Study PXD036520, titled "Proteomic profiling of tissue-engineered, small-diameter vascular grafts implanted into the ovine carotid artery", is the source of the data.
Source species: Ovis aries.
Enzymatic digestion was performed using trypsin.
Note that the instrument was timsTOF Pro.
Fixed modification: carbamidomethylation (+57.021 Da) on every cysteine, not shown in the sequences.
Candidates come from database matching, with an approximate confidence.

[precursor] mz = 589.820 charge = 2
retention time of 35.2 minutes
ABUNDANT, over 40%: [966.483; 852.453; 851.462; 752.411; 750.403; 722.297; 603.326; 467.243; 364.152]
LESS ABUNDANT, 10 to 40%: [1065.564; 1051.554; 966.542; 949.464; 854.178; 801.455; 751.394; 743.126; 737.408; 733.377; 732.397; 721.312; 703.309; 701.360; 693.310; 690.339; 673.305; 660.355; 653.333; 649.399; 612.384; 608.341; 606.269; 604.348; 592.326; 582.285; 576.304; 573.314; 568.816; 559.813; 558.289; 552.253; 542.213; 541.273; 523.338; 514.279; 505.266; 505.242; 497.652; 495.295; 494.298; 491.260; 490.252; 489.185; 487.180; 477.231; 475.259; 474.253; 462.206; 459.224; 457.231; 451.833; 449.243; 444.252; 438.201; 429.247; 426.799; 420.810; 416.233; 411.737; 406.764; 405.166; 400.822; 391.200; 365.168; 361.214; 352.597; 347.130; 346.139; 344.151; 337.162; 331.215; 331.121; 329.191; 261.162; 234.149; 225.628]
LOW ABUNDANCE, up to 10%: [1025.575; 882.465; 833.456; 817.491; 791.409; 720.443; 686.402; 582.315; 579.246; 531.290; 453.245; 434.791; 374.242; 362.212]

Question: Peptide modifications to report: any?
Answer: The answer is no.

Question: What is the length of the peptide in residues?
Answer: It contains 10 residues.

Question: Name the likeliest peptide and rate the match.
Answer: LVDTFLEDVK (99%)

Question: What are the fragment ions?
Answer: 361.214 y3, 490.252 y4, 603.326 y5, 750.403 y6, 851.462 y7, 966.483 y8, 1065.564 y9, 576.304 b5, 732.397 y6-H2O, 733.377 y6-NH3, 833.456 y7-H2O, 949.464 y8-NH3, 558.289 b5-H2O, 346.139 int. DTF-H2O, 364.152 int. DTF, 457.231 int. LEDV

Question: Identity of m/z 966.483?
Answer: At m/z 966.483: y8, corresponding to the last 8 residues (DTFLEDVK), charge 1+.

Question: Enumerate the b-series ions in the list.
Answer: b5.

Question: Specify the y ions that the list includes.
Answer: y3, y4, y5, y6, y7, y8 and y9.